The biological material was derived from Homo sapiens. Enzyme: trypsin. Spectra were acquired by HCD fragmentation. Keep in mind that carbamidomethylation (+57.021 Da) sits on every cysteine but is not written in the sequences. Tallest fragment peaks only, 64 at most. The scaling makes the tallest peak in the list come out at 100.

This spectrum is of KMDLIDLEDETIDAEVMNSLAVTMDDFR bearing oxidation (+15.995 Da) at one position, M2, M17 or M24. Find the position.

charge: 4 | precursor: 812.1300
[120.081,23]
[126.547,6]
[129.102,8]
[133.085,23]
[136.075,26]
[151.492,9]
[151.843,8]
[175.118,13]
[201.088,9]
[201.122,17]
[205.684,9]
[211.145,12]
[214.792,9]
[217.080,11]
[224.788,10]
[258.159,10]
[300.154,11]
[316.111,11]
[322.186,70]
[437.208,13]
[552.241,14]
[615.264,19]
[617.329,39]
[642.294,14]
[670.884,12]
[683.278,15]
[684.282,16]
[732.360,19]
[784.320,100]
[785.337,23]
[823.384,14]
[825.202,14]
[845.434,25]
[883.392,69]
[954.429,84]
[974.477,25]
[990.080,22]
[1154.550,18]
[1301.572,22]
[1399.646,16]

The peptide is KM[Oxidation]DLIDLEDETIDAEVMNSLAVTMDDFR; the site is M2. The observation of b5 at 617.329, b7 at 845.434 and b8 at 974.477 is consistent with M2 and inconsistent with M17. A fit to y6 at 784.320, y7 at 883.392 and y8 at 954.429 is obtained with M2 and not with M24.

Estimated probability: 0.99
Peak assignments: 175.12 y1, 322.19 y2, 437.21 y3, 552.24 y4, 683.28 y5, 784.32 y6, 883.39 y7, 954.43 y8, 1154.55 y10, 1399.65 y12, 617.33 b5, 732.36 b6, 845.43 b7, 974.48 b8, 1301.57 b11-H2O, 201.09 int(AE), 201.12 int(SL), 300.15 int(IDA), 316.11 int(DAE), 120.08 immonium F